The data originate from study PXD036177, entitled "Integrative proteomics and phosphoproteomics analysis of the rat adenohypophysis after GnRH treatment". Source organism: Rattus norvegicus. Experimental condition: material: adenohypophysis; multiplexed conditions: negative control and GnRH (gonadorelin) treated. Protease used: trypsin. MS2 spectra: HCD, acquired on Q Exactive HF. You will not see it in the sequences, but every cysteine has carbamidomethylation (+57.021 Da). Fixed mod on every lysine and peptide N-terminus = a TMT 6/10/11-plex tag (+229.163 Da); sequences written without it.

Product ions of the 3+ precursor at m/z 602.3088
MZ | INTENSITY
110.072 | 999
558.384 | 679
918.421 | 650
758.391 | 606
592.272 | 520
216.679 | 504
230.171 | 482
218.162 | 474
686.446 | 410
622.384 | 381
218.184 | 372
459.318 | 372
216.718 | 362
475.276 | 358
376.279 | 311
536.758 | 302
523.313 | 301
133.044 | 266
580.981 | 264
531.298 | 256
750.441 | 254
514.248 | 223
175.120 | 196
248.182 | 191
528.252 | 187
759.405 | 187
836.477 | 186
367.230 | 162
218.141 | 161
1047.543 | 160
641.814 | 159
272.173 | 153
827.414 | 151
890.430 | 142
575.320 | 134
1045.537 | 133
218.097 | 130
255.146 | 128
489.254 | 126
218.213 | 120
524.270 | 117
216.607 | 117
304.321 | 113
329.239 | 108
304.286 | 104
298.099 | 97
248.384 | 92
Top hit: SSAPGECHQVM(ox)K - 99%
Molecular formula: C69[13C]8H127N19[15N]2O24S2 | Monoisotopic mass: 1803.9013 Da | Explained intensity: 59% | Backbone bonds with an ion: 7 of 11 | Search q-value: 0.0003 | Order taken from the database: S1-A3, P4-E6
Peak labels: Imm-H = 110.072; Imm-C(cam) = 133.044; intact tag = 230.171; y1 = 376.279; y2-CH4SO = 459.318; b3 = 475.276; y2 = 523.313; y6^2+ = 524.270; b8^2+ = 528.252; y3-CH4SO = 558.384; prec-CH4SO^3+ = 580.981; b9^2+ = 592.272; y3 = 622.384; b10^2+ = 641.814; y4-CH4SO = 686.446; y4 = 750.441; b6 = 758.391; a7 = 890.430; b7 = 918.421; y6 = 1047.543